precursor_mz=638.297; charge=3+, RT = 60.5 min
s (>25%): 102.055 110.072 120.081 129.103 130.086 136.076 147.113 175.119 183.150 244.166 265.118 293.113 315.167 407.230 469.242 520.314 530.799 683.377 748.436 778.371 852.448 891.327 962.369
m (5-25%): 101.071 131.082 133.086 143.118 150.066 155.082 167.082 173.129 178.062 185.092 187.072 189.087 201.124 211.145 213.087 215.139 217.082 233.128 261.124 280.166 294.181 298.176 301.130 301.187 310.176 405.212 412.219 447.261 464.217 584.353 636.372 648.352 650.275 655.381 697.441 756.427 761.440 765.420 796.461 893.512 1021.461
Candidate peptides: {"YHMDASGEAVSETLQFK": "secure, 99%"}
Modified residues: none; Elemental formula: C83H125N21O29S; Calculated mass: 1911.8673 Da; Share of listed intensity explained: 35%; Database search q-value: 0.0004; Neutral mass: 1911.869 Da; Stretches of unproven order: Y1-H2, M3-E8, T13-Q15
Annotation: 101.071 = imm. Q, 102.055 = imm. E, 110.072 = imm. H, 120.081 = imm. F, 129.103 = y1-H2O, 130.086 = y1-NH3, 136.076 = imm. Y, 147.113 = y1, 294.181 = y2, 301.130 = b2, 310.176 = y5-NH3++, 405.212 = y3-NH3, 636.372 = y5, 765.420 = y6, 852.448 = y7, 891.327 = b8, 962.369 = b9
Further peaks fit a co-eluting peptide: KGEPGPPDADGPLYLPYK (3+, m/z 638.66): 315.167 = b3, 407.230 = y3, 412.219 = b4, 469.242 = b5, 520.314 = y4, 683.377 = y5, 778.371 = b8, 796.461 = y6, 893.512 = y7, 1021.461 = b11

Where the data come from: This one is from Homo sapiens. The sample: strain: VCaP; material: prostate cancer cell line. Cleavage enzyme: trypsin. Acquisition details: instrument Q Exactive Plus, fragmentation HCD.